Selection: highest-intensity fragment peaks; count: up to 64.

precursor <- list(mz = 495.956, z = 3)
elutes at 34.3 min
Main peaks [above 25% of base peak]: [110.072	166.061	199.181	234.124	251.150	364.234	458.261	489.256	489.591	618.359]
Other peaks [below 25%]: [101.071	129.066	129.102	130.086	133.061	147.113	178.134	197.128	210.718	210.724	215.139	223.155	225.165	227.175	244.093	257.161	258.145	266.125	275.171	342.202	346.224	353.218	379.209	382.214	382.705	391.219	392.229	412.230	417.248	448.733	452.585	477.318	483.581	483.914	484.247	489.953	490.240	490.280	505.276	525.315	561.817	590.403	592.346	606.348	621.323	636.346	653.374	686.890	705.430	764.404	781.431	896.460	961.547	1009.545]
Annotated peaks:
147.113: y1
275.171: y2
412.230: y3
525.315: y4
653.374: y5
781.431: y6
391.219: y6 2+
896.460: y7
448.733: y7 2+
1009.545: y8
505.276: y8 2+
561.817: y9 2+
618.359: y10 2+
686.890: y11 2+
458.261: y11 3+
251.150: b2
364.234: b3
477.318: b4
590.403: b5
705.430: b6
353.218: b6 2+
417.248: b7 2+
961.547: b8
606.348: b10 2+
129.102: y1-H2O
130.086: y1-NH3
257.161: y2-H2O
258.145: y2-NH3
636.346: y5-NH3
764.404: y6-NH3
382.705: y6-NH3 2+
346.224: b3-H2O
223.155: a2
489.953: precursor-H2O 3+
490.280: precursor-NH3 3+
199.181: int LL-CO
227.175: int LL
244.093: int DQ
266.125: int HQ
342.202: int LLD
379.209: int QLH
101.071: imm(Q)
110.072: imm(H)
Top hit: IHLLLDQQLHQK (99%)
Mods: none | Chemical formula: C67H112N20O18 | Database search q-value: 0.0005 | Source protein: Sensor protein BceS (bceS, O35044) | Protein positions: 156-167 | Taxon: Bacillus subtilis | Order not fixed by the main ion series: none

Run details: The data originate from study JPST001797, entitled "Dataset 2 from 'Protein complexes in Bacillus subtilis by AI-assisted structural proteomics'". The biological material was derived from Bacillus subtilis subsp. subtilis str. 168. Whole-cell crosslinking mass spectrometry maps protein-protein interactions in Bacillus subtilis. Cells were crosslinked in suspension with the cleavable crosslinker DSSO, lysed, and this dataset covers the cell debris (insoluble) proteome, digested, enriched and fractionated by strong cation exchange and peptide size exclusion chromatography. Interactions were used to validate AlphaFold-Multimer structural models. Proteolysis: trypsin. The instrument was Q Exactive HF.